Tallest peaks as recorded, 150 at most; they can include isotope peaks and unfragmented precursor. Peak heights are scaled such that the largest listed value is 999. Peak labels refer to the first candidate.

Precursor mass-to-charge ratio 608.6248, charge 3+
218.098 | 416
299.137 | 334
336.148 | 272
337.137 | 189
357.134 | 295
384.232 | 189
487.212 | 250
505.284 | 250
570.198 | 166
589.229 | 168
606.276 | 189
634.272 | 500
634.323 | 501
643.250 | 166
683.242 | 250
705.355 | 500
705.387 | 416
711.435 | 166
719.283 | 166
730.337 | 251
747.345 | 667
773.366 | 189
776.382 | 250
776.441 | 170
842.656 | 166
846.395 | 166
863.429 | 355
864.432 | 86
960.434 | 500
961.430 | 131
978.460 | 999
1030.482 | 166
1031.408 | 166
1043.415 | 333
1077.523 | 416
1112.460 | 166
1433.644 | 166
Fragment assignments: 505.284 (y4) | 634.323 (y5 +E) | 705.355 (y6 +A) | 776.382 (y7 +A) | 863.429 (y8 +S) | 978.460 (y9 +D) | 1077.523 (y10 +V) | 634.272 (b6) | 747.345 (b7 +I) | 1433.644 (b14) | 846.395 (y8-NH3) | 960.434 (y9-H2O) | 730.337 (b7-NH3) | 1030.482 (b10-H2O) | 299.137 (internal PSN) | 864.432 (y8 iso1) | 961.430 (y9-H2O iso1)
Best hit: MGFPSNIVDSAAENMIK (confidence 0.99)
Elemental formula: C78H126N20O26S2 | Calculated mass: 1822.8594 Da | Precursor mass error: -3.7 ppm | Matched intensity: 58% | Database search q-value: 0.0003 | Protein match: Succinate--CoA ligase [ADP-forming] subunit beta, mitochondrial (Sucla2, Q9Z2I9) | Location: 226-242 | Organism: Mus musculus | Order not shown by the fragments: M1-N6, M15-K17

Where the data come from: Sample from Mus musculus. The study asks whether trimethylamine N-oxide (TMAO), elevated when brown adipose tissue fails in heart failure, impairs cardiac mitochondria. Cardiac mitochondrial fractions from wild-type mice infused with TMAO or PBS were separated by SDS-PAGE; each lane was cut into 7 gel sections and each section digested and injected in duplicate. Proteolytic enzyme: trypsin. Instrument used: TripleTOF 5600.